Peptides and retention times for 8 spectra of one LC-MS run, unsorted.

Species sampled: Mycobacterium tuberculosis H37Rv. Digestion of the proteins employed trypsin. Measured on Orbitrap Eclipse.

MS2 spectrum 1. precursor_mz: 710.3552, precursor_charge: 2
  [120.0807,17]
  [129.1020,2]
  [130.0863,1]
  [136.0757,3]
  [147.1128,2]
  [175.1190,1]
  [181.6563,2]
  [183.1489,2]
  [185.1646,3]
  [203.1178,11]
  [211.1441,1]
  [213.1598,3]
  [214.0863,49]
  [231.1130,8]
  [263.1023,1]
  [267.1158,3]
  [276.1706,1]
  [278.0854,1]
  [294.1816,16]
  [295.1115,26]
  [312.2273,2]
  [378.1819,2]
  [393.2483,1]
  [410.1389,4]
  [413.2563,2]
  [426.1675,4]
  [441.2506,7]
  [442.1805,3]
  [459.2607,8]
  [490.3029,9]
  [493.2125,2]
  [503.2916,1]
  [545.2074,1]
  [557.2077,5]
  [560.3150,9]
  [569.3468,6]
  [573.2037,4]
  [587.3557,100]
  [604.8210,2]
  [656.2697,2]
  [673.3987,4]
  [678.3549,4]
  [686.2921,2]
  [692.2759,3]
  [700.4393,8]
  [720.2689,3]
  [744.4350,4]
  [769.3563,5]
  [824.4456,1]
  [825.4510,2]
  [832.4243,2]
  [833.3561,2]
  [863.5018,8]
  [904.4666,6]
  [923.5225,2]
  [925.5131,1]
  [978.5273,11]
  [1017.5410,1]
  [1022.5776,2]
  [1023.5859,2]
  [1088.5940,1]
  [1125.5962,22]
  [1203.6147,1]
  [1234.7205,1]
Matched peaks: 147.1128 is y1 +K, 294.1816 is y2 +F, 393.2483 is y3 +V, 490.3029 is y4 +P, 587.3557 is y5 +P, 700.4393 is y6 +I, 863.5018 is y7 +Y, 978.5273 is y8 +D, 1125.5962 is y9 +F, 295.1115 is b2 +FM(+15.99), 442.1805 is b3 +F, 557.2077 is b4 +D, 720.2689 is b5 +Y, 833.3561 is b6 +I, 129.1020 is y1-H2O, 130.0863 is y1-NH3, 276.1706 is y2-H2O, 231.1130 is b2-CH4SO, 378.1819 is b3-CH4SO, 656.2697 is b5-CH4SO, 769.3563 is b6-CH4SO, 267.1158 is a2, 692.2759 is a5, 678.3549 is precursor-CH4SO++, 183.1489 is int(IP-CO), 211.1441 is int(IP), 263.1023 is int(FD), 410.1389 is int(M(+15.99)FD), 426.1675 is int(FDY), 441.2506 is int(PPVF), 573.2037 is int(M(+15.99)FDY), 120.0807 is imm F, 136.0757 is imm Y
Plausible peptides: {"FM(+15.99)FDYIPPVFK": "99%"}
Probable second peptide in the scan: IVVLSGDQLDALC(+57.02)ALGLQSR, charge 3, m/z 710.05; its peaks: 175.1190 is y1, 213.1598 is b2, 312.2273 is b3, 503.2916 is y4, 560.3150 is y5, 673.3987 is y6, 744.4350 is y7, 904.4666 is y8, 1088.5940 is y10, 1203.6147 is y11
Eluted at 107.4 min

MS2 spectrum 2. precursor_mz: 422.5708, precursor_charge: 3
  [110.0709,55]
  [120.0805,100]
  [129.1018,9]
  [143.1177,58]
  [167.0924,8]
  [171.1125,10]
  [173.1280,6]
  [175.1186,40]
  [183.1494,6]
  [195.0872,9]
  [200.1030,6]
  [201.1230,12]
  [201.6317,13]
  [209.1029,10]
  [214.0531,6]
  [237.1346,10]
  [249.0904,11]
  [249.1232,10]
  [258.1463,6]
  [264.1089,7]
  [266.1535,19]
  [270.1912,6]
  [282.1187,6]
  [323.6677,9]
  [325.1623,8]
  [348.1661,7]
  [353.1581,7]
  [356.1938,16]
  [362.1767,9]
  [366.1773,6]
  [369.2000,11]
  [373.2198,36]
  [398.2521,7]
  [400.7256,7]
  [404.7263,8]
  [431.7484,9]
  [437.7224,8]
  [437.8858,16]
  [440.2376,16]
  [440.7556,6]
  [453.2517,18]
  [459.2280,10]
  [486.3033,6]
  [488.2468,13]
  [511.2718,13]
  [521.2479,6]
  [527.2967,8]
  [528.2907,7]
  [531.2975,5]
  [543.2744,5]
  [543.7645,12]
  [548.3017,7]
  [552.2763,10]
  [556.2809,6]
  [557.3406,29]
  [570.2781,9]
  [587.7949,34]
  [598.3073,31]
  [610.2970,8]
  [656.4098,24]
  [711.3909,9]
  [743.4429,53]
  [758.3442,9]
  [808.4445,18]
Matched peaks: 175.1186 is y1 +R, 373.2198 is y3 +PT, 486.3033 is y4 +I, 557.3406 is y5 +A, 656.4098 is y6 +V, 743.4429 is y7 +S, 440.7556 is y8++ +H, 548.3017 is y11++ +ASG, 171.1125 is b2 +GL, 610.2970 is b7, 356.1938 is y3-NH3, 431.7484 is y8-H2O++, 143.1177 is a2, 258.1463 is int(SVA), 264.1089 is int(SGH-H2O), 282.1187 is int(SGH), 353.1581 is int(ASGH), 110.0709 is imm H
Plausible peptides: {"GLASGHSVAIPTR": "99%"}
Probable second peptide in the scan: TM(+15.99)IPPLSAAGHR, charge 3, m/z 422.89; its peaks: 249.0904 is b2, 362.1767 is b3, 369.2000 is y3, 440.2376 is y4, 459.2280 is b4, 511.2718 is y5, 556.2809 is b5, 598.3073 is y6, 711.3909 is y7, 808.4445 is y8
Eluted at 51.1 min

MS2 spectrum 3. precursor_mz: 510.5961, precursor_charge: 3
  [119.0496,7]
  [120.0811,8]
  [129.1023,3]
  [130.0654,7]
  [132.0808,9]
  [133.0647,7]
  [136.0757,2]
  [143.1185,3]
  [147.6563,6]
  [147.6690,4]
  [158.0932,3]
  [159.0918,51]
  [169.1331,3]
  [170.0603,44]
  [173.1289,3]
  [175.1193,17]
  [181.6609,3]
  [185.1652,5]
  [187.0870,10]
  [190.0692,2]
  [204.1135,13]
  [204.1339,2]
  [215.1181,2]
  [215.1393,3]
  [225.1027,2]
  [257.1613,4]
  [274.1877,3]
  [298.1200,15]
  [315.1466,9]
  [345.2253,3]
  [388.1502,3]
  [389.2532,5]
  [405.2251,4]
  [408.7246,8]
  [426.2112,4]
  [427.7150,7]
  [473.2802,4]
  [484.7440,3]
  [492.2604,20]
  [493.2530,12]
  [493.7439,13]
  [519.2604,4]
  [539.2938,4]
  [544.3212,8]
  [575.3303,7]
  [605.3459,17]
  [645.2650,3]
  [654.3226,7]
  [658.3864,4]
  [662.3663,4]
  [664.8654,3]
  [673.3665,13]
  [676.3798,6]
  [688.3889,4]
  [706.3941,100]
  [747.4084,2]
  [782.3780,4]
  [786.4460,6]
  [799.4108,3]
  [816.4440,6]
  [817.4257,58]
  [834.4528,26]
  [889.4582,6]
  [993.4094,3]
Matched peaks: 175.1193 is y1 +R, 345.2253 is y3 +VA, 473.2802 is y4 +Q, 544.3212 is y5 +A, 673.3665 is y6 +E, 786.4460 is y7 +I, 315.1466 is b3 +AWG, 645.2650 is b6 +SQD, 158.0932 is y1-NH3, 492.2604 is y9-NH3++, 388.1502 is int(GSQD), 159.0918 is imm W
Plausible peptides: {"AWGSQDVIEAQVAR": "95%"}
Probable second peptide in the scan: RPDGLDQATWLTR, charge 3, m/z 510.27; its peaks: 389.2532 is y3, 426.2112 is b4, 539.2938 is b5, 575.3303 is y4, 654.3226 is b6, 676.3798 is y5, 782.3780 is b7
Eluted at 73.5 min

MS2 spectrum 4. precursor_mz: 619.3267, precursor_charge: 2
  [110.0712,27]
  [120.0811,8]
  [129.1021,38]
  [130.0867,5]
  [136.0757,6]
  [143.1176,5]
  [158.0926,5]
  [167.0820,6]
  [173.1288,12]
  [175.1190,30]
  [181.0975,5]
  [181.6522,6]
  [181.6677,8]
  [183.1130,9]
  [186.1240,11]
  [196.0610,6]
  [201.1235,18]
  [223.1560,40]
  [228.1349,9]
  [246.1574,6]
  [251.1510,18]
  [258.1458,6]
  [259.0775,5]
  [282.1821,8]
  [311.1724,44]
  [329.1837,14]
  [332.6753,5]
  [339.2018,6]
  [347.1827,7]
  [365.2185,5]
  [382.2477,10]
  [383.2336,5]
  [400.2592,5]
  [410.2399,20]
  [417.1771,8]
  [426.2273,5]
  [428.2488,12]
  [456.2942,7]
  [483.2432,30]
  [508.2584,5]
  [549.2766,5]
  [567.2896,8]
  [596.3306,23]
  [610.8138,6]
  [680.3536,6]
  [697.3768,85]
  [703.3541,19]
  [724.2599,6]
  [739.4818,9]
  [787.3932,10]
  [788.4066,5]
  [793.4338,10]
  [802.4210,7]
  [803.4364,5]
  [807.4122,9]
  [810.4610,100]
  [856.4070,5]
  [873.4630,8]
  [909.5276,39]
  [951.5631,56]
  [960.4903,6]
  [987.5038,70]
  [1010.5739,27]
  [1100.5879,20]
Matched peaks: 175.1190 is y1 +R, 703.3541 is y6, 802.4210 is y7 +V, 873.4630 is y8 +A, 987.5038 is y9 +N, 1100.5879 is y10 +I, 251.1510 is b2 +HI, 158.0926 is y1-NH3, 347.1827 is b3-H2O, 223.1560 is a2, 610.8138 is precursor-NH3++, 110.0712 is imm H
Plausible peptides: {"HINAVWGVGER": "99%"}
Probable second peptide in the scan: AGVTVITLGNHR, charge 2, m/z 619.36; its peaks: 228.1349 is b3, 329.1837 is b4, 428.2488 is b5, 483.2432 is y4, 596.3306 is y5, 697.3768 is y6, 810.4610 is y7, 909.5276 is y8, 1010.5739 is y9
Eluted at 61.2 min

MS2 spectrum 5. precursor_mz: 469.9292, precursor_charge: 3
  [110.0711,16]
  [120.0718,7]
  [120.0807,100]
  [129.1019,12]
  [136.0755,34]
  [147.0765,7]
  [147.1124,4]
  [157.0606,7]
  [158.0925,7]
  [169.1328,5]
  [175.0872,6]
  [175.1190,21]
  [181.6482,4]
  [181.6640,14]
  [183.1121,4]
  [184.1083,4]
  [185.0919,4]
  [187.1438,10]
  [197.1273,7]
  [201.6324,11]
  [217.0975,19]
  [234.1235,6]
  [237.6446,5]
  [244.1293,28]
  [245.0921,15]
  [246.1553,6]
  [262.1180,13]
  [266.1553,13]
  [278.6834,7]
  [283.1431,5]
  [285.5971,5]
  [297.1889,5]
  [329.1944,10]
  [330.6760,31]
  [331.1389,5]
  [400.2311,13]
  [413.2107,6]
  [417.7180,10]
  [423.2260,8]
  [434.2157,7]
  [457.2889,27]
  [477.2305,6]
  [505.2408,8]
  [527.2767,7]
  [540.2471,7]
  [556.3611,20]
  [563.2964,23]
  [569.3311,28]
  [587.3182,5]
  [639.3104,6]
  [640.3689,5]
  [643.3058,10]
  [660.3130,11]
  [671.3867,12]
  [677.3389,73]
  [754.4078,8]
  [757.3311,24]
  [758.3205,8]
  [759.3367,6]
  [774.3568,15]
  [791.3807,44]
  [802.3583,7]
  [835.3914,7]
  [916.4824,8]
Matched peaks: 147.1124 is y1 +K, 457.2889 is y4 +GRP, 556.3611 is y5 +V, 278.6834 is y5++, 671.3867 is y6 +D, 916.4824 is y9 +GTS, 527.2767 is y10++ +H, 640.3689 is y12++ +II, 129.1019 is y1-H2O, 237.6446 is b4-H2O++, 266.1553 is b5-H2O++, 835.3914 is b8-NH3, 110.0711 is imm H
Plausible peptides: {"QIIHGTSDVGRPK": "99%"}
Eluted at 33.5 min

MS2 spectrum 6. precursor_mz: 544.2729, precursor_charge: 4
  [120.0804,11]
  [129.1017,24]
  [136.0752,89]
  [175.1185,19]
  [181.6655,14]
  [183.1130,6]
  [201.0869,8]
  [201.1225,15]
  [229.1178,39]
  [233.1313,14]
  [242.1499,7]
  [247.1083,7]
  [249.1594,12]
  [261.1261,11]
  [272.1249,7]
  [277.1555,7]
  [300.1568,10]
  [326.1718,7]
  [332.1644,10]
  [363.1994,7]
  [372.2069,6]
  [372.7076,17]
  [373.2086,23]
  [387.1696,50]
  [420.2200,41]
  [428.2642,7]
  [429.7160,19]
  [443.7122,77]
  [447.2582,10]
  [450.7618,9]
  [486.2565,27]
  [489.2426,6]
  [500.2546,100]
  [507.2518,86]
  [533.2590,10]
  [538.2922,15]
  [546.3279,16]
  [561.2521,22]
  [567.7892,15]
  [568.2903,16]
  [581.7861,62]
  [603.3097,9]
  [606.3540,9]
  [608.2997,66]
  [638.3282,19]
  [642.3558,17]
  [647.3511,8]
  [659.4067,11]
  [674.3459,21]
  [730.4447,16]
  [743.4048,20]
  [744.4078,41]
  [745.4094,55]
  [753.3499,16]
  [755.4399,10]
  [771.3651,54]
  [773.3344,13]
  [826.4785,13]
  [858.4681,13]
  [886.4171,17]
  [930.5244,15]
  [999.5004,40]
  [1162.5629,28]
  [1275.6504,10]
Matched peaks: 175.1185 is y1 +R, 363.1994 is y3 +ST, 420.2200 is y4 +G, 507.2518 is y5 +S, 608.2997 is y6 +T, 771.3651 is y7 +Y, 603.3097 is y16+++, 561.2521 is b6, 773.3344 is b8 +PD, 387.1696 is b8++, 886.4171 is b9 +I, 443.7122 is b9++, 999.5004 is b10 +L, 500.2546 is b10++, 1162.5629 is b11 +Y, 581.7861 is b11++, 1275.6504 is b12 +L, 638.3282 is b12++, 489.2426 is y5-H2O, 753.3499 is y7-H2O, 272.1249 is b6-H2O++, 533.2590 is a6, 201.1225 is int(DI-CO), 229.1178 is int(DI), 242.1499 is int(LQ), 249.1594 is int(LY-CO), 277.1555 is int(LY), 326.1718 is int(PDI), 136.0752 is imm Y
Plausible peptides: {"SAAHGHPDILYLQYTSGSTR": "99%"}
Probable second peptide in the scan: GVAEAIVAATGK, charge 2, m/z 543.81; its peaks: 447.2582 is y5, 546.3279 is y6, 659.4067 is y7, 730.4447 is y8, 930.5244 is y10
Eluted at 70.6 min

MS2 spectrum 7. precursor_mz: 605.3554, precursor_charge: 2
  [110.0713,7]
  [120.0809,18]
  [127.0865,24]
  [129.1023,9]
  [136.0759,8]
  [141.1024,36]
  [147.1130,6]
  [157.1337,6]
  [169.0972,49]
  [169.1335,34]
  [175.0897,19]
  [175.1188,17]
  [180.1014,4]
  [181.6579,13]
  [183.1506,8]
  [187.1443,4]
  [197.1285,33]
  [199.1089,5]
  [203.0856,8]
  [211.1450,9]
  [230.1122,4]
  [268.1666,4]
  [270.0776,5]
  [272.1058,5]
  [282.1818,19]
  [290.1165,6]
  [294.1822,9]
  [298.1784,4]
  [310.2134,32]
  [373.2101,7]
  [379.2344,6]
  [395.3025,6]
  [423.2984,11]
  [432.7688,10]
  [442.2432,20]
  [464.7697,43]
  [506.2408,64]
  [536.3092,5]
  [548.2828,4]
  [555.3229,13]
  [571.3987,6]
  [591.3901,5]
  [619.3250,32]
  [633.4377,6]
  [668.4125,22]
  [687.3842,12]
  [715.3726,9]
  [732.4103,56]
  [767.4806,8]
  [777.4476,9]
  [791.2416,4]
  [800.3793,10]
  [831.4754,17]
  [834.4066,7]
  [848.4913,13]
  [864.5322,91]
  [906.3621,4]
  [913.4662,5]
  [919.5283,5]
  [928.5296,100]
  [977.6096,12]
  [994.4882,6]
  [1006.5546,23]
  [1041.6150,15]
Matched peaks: 175.1188 is y1 +R, 506.2408 is y4 +PSM(+15.99), 619.3250 is y5 +L, 732.4103 is y6 +L, 831.4754 is y7 +V, 928.5296 is y8 +P, 464.7697 is y8++, 1041.6150 is y9 +L, 169.0972 is b2 +AP, 282.1818 is b3 +L, 379.2344 is b4 +P, 591.3901 is b6 +VL, 442.2432 is y4-CH4SO, 555.3229 is y5-CH4SO, 668.4125 is y6-CH4SO, 767.4806 is y7-CH4SO, 864.5322 is y8-CH4SO, 432.7688 is y8-CH4SO++, 977.6096 is y9-CH4SO, 141.1024 is a2, 169.1335 is int(PV-CO), 183.1506 is int(PL-CO), 197.1285 is int(PV), 211.1450 is int(PL), 298.1784 is int(LPS), 310.2134 is int(LPV), 423.2984 is int(LPVL), 633.4377 is int(PLPVLL)
Plausible peptides: {"APLPVLLPSM(+15.99)R": "99%"}
Eluted at 87.6 min

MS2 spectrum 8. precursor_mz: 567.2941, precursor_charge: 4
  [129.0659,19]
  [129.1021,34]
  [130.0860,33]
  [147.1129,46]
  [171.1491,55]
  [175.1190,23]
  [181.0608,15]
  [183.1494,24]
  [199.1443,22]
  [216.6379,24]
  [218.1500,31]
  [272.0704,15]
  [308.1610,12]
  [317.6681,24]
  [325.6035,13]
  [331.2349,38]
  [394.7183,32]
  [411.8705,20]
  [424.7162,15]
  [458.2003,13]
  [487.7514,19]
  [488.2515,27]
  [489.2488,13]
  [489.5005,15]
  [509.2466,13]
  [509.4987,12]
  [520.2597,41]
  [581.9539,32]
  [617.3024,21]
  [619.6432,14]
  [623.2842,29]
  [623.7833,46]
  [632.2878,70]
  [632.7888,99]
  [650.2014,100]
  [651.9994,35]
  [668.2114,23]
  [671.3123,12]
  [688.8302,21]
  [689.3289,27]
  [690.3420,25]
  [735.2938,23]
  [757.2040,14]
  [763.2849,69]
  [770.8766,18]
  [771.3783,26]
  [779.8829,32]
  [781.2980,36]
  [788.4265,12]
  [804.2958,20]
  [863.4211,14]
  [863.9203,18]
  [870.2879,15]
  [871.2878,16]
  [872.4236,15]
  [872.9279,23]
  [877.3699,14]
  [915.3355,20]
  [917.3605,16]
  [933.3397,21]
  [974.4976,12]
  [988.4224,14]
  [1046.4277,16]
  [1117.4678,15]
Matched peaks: 175.1190 is y1 +R, 216.6379 is y3++ +TR, 317.6681 is y5++ +SD, 424.7162 is y7++ +VD, 617.3024 is y11++, 411.8705 is y11+++, 779.8829 is y14++ +PID, 520.2597 is y14+++, 872.4236 is y16++ +GQ, 581.9539 is y16+++, 619.6432 is y17+++ +L, 651.9994 is y18+++ +P, 489.2488 is y18++++, 199.1443 is b2 +VV, 770.8766 is y14-H2O++, 771.3783 is y14-NH3++, 863.4211 is y16-H2O++, 863.9203 is y16-NH3++, 788.4265 is b8-NH3, 171.1491 is a2, 489.5005 is y18++++ 13C, 872.9279 is y16++ 13C
Plausible peptides: {"VVNPLGQPIDGRGDVDSDTRR": "99%"}
Eluted at 61.8 min